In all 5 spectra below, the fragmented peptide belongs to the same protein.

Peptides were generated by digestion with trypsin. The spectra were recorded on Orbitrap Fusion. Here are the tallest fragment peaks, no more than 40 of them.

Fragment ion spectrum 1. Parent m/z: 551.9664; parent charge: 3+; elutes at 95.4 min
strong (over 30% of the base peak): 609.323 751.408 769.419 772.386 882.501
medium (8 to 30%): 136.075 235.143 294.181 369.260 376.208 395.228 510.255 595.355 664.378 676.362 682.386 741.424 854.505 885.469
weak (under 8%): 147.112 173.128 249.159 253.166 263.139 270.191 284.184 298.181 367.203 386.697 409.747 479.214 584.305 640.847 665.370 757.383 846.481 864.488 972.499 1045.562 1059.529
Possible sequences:
1. IRVPESSLYVDTFK	near certain, 99%
Fragment assignments: imm(Y) 136.075, y1 147.112, internal YV-CO 235.143, b2-NH3 253.166, internal YV 263.139, b2 270.191, y2 294.181, b5++ 298.181, b3 369.260, b7-H2O++ 376.208, y6++ 386.697, y3 395.228, internal YVDT 479.214, y4 510.255, b5 595.355, y5 609.323, b6-H2O 664.378, b6 682.386, a7 741.424, b7-H2O 751.408, b7 769.419, y6 772.386, a8 854.505, b8-H2O 864.488, b8 882.501, y7 885.469, y8 972.499, b9 1045.562, y9 1059.529

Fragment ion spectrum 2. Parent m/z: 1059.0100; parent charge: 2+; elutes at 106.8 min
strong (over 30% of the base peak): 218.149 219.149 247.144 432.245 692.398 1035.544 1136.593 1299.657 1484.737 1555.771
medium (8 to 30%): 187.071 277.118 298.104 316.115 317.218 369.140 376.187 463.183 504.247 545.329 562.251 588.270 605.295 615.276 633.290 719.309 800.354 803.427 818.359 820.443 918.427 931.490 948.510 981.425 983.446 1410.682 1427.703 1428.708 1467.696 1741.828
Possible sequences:
1. VFEGEAGQYTSQQFLDVAK	near certain, 99%
Fragment assignments: internal EG 187.071, y2 218.149, a2 219.149, b2 247.144, internal FE 277.118, internal EGE-H2O 298.104, internal EGE 316.115, y3 317.218, b3 376.187, y4 432.245, internal FEGE 463.183, internal QFLD 504.247, y5 545.329, b5 562.251, a6 605.295, b6-H2O 615.276, b6 633.290, y6 692.398, b8-H2O 800.354, y7-NH3 803.427, b8 818.359, y8-NH3 931.490, y8 948.510, b9 981.425, y9 1035.544, y10 1136.593, y11 1299.657, y12-NH3 1410.682, y12 1427.703, y12 isotope 1428.708, y13-NH3 1467.696, y13 1484.737, y14 1555.771, y16 1741.828

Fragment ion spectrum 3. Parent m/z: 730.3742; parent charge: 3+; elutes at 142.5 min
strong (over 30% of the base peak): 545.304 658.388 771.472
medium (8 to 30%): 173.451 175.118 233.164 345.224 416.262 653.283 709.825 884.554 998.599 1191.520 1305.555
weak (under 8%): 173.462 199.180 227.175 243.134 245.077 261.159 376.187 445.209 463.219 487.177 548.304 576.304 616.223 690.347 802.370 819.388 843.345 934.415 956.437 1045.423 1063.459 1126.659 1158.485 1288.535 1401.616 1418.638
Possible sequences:
1. IFDSLNEDEQNLLLEAGLR	near certain, 99%
Fragment assignments: y1 175.118, internal LL-CO 199.180, internal LL 227.175, a2 233.164, internal LE 243.134, internal ED 245.077, b2 261.159, y3 345.224, b3 376.187, y4 416.262, b4-H2O 445.209, b4 463.219, internal DEQN 487.177, y5 545.304, a5 548.304, b5 576.304, y6 658.388, b6 690.347, y7 771.472, b7 819.388, y8 884.554, b8 934.415, y9 998.599, b9 1063.459, y10 1126.659, b10 1191.520, b11-NH3 1288.535, b11 1305.555, b12-NH3 1401.616, b12 1418.638

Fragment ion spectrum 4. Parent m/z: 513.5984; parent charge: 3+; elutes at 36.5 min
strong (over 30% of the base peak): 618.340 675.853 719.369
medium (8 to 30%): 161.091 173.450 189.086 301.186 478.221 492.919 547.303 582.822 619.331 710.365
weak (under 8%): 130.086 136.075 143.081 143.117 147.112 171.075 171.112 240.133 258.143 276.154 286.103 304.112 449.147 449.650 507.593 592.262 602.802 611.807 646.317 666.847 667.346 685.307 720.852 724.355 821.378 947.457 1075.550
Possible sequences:
1. TSDAAYREQLKEK	near certain, 99%
Fragment assignments: y1-NH3 130.086, imm(Y) 136.075, internal AA 143.081, y1 147.112, a2 161.091, b2-H2O 171.075, b2 189.086, y2-H2O 258.143, y2 276.154, b3-H2O 286.103, b3 304.112, p-H2O+++ 507.593, y8++ 547.303, y9++ 582.822, y10++ 618.340, y11-H2O++ 666.847, y11-NH3++ 667.346, y11++ 675.853, y12-H2O++ 710.365, y12++ 719.369

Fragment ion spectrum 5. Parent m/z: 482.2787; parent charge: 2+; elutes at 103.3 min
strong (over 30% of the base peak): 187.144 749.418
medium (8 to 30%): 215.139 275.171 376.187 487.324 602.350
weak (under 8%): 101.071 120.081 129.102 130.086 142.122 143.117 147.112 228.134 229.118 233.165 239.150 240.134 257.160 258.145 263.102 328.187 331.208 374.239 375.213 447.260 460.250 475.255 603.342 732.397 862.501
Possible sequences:
1. TLFDLVQK	near certain, 99%
Fragment assignments: imm(Q) 101.071, imm(F) 120.081, y1-H2O 129.102, y1-NH3 130.086, y1 147.112, a2 187.144, b2 215.139, internal VQ 228.134, internal DL 229.118, y2-H2O 257.160, y2-NH3 258.145, internal FD 263.102, y2 275.171, internal DLV 328.187, y3 374.239, y6++ 375.213, internal LFD 376.187, internal FDLV 475.255, y4 487.324, y5 602.350, y6-NH3 732.397, y6 749.418, y7 862.501

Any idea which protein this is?
TRAP transporter solute receptor, DctP family (CLOSTASPAR_00037, C0CSU3, [Clostridium] asparagiforme).

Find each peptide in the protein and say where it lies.
VFEGEAGQYTSQQFLDVAK (174-192), IRVPESSLYVDTFK (223-236), IFDSLNEDEQNLLLEAGLR (299-317), TSDAAYREQLKEK (328-340), TLFDLVQK (371-378).

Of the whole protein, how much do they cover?
19% coverage, from 73 of 380 residues.